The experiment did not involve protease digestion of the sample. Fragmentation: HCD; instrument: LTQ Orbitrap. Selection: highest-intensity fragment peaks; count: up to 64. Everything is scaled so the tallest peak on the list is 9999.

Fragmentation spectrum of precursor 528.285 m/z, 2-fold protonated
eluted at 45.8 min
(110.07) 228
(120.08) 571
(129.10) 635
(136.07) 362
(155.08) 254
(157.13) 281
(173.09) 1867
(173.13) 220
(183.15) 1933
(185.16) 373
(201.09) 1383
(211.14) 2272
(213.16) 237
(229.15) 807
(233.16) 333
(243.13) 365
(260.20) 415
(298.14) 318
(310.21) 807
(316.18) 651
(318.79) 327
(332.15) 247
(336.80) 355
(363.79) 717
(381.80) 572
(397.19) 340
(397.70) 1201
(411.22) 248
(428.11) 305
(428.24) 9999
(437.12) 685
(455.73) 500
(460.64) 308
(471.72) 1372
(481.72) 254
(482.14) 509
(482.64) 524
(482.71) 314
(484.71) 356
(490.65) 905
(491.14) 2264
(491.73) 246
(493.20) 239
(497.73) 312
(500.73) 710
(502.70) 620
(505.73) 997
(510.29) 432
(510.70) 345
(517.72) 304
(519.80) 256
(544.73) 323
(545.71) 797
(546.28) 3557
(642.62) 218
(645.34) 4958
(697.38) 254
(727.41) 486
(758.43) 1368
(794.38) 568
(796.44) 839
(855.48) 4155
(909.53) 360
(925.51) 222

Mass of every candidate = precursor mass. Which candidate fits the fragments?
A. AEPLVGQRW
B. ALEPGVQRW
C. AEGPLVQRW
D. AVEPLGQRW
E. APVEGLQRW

The answer is A. Ion matches (b and y): 9 for A, 2 for B, 3 for C, 2 for D and 0 for E.

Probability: 99%
Peak labels:
a2	173.09
int PL-CO	183.15
int LV-CO	185.16
b2	201.09
int PL	211.14
int LV	213.16
b3	298.14
int PLV	310.21
b4	411.22
y7^2	428.24
b5	510.29
y4	546.28
y5	645.34
y6	758.43
y7	855.48